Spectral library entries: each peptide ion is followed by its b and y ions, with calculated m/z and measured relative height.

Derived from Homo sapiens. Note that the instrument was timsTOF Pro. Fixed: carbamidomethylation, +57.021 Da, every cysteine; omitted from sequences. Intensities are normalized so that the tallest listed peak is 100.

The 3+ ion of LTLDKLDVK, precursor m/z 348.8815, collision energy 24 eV
215.1390:78 (b2+) | 246.1812:100 (y2+) | 359.2107:96 (y6++) | 361.2082:49 (y3+) | 474.2922:42 (y4+) | 571.3450:19 (b5+)
602.3872:42 (y5+) | 717.4141:49 (y6+)

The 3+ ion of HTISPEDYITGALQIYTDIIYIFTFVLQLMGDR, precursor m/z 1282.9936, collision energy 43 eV
347.1674:100 (y3+) | 478.2079:40 (y4+) | 528.7535:93 (b9++) | 591.2919:48 (y5+) | 719.3505:52 (y6+) | 780.3522:11 (b7+)
832.4346:11 (y7+) | 931.5030:13 (y8+) | 1066.5310:48 (b19++) | 1078.5714:67 (y9+) | 1179.6190:39 (y10+) | 1326.6875:60 (y11+)

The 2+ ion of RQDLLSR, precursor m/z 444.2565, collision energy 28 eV
262.1510:27 (y2+) | 400.1939:100 (b3+) | 488.3191:56 (y4+) | 513.2780:37 (b4+) | 603.3461:85 (y5+) | 626.3621:55 (b5+)
713.3940:61 (b6+) | 731.4046:92 (y6+)

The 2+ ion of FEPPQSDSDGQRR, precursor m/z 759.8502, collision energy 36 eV
277.1183:64 (b2+) | 374.1711:53 (b3+) | 459.2787:15 (y3+) | 516.3001:93 (y4+) | 686.3144:36 (b6+) | 718.3591:100 (y6+)
1003.4003:25 (b9+)

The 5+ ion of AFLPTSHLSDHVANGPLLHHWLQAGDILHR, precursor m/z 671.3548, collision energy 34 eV
219.1128:40 (b2+) | 312.1779:53 (y2+) | 327.1901:45 (y5++) | 332.1969:34 (b3+) | 391.2194:73 (y7++) | 425.2619:85 (y3+)
538.3460:100 (y4+) | 603.7988:67 (b11++) | 604.8304:40 (y10++) | 653.3329:31 (b12++) | 653.3729:42 (y5+) | 673.3598:26 (y11++)
710.3944:58 (y6+) | 741.8893:40 (y12++) | 745.8730:17 (b14++) | 774.3837:9 (b15++) | 781.4315:31 (y7+) | 798.4313:36 (y13++)
854.9733:27 (y14++) | 867.4723:40 (b8+) | 879.4521:7 (b17++) | 909.4901:45 (y8+) | 932.0104:36 (y16++) | 989.0319:18 (y17++)
1004.5236:37 (b19++) | 1022.5742:29 (y9+) | 1024.5505:32 (y18++) | 1069.5312:28 (b10+) | 1142.6141:33 (y20++) | 1208.6534:30 (y10+)
1243.6437:58 (y22++) | 1345.7124:31 (y11+)

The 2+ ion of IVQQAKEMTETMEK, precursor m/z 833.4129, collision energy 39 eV
276.1554:42 (y2+) | 341.2183:9 (b3+) | 407.1959:9 (y3+) | 508.2436:100 (y4+) | 637.2861:82 (y5+) | 1029.5398:48 (b9+)
1158.5824:20 (b10+) | 1259.6300:45 (b11+)

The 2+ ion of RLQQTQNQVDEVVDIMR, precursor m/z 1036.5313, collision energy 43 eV
419.2435:28 (y3+) | 732.4073:70 (y6+) | 755.4159:15 (b6+) | 861.4499:100 (y7+) | 997.5174:70 (b8+) | 1211.6127:34 (b10+)
1340.6553:42 (b11+) | 1653.8191:38 (b14+)

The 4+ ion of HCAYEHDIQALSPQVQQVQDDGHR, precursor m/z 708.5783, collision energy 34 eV
364.1595:49 (y6++) | 369.1339:9 (b3+) | 369.1993:74 (y3+) | 457.1665:78 (b7++) | 484.2263:46 (y4+) | 513.7086:80 (b8++)
577.7378:85 (b9++) | 599.2532:85 (y5+) | 613.2564:71 (b10++) | 655.3158:66 (y11++) | 661.2399:36 (b5+) | 669.7984:39 (b11++)
703.8422:31 (y12++) | 713.3145:100 (b12++) | 727.3118:51 (y6+) | 747.3582:50 (y13++) | 798.2988:29 (b6+) | 803.9003:35 (y14++)
825.8701:35 (b14++) | 826.3802:54 (y7+) | 839.4188:19 (y15++) | 913.3257:36 (b7+) | 939.4336:26 (b16++) | 954.4388:9 (y8+)
959.9901:43 (y17++) | 1003.4629:22 (b17++) | 1026.4098:12 (b8+) | 1082.4973:37 (y9+) | 1154.4684:44 (b9+) | 1181.5658:34 (y10+)
1225.5055:19 (b10+) | 1406.6771:9 (y12+)

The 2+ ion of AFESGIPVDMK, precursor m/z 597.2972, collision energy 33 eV
278.1533:34 (y2+) | 393.1802:83 (y3+) | 492.2487:53 (y4+) | 589.3014:46 (y5+) | 702.3457:48 (b7+) | 801.4141:66 (b8+)
916.4411:100 (b9+)